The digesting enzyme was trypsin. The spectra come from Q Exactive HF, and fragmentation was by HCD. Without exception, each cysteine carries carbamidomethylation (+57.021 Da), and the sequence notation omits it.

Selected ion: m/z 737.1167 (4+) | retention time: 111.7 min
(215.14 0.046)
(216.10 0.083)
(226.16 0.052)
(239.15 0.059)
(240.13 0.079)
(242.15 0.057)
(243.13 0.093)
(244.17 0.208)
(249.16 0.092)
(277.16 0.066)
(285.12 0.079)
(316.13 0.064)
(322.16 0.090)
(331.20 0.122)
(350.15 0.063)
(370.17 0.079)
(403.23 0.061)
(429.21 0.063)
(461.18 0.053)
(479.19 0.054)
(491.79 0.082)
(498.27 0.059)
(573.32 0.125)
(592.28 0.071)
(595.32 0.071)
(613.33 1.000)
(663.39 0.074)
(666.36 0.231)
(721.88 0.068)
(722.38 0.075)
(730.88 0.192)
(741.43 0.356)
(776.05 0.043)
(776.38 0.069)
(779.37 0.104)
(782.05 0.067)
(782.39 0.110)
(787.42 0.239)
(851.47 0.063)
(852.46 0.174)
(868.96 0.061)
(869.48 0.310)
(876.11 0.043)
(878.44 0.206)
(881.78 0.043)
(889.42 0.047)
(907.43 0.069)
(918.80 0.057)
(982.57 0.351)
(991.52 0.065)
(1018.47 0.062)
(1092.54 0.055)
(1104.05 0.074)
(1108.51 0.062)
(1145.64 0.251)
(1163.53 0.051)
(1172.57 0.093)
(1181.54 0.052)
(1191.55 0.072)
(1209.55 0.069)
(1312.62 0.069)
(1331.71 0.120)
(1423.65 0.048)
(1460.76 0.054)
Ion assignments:
215.14  int. LE-CO
216.10  int. SQ
226.16  y2-H2O
242.15  int. LQ
243.13  int. LE
244.17  y2
249.16  int. YL-CO
277.16  int. YL
285.12  b3-H2O
316.13  int. EW
322.16  int. WY-CO
331.20  y3
350.15  int. WY
370.17  int. PGQS
429.21  int. LEW
461.18  int. EWY-H2O
479.19  int. EWY
491.79  y9^2
498.27  y5-H2O
573.32  y10^2
592.28  int. YLEW
595.32  y6-H2O
613.33  y6
666.36  y11^2
721.88  y12-H2O^2
722.38  y12-H2O^2 isotope
730.88  y12^2
741.43  y7
782.05  y20^3
782.39  y20^3 isotope
787.42  y13^2
851.47  y8-H2O
852.46  y8-NH3
868.96  y14^2
869.48  y8
881.78  y23^3
982.57  y9
1104.05  y19^2
1108.51  b11
1145.64  y10
1172.57  y20^2
1191.55  b12-H2O
1209.55  b12
1331.71  y11
1460.76  y12
Best match: SSQSIVHTN[Ammonia-loss]GNTYLEWYLQKPGQSPK
Confidence: 35%
Competing matches: SSQSIVHTNGN[Ammonia-loss]TYLEWYLQKPGQSPK - 35%
Positional isomers that this scan does not fully resolve.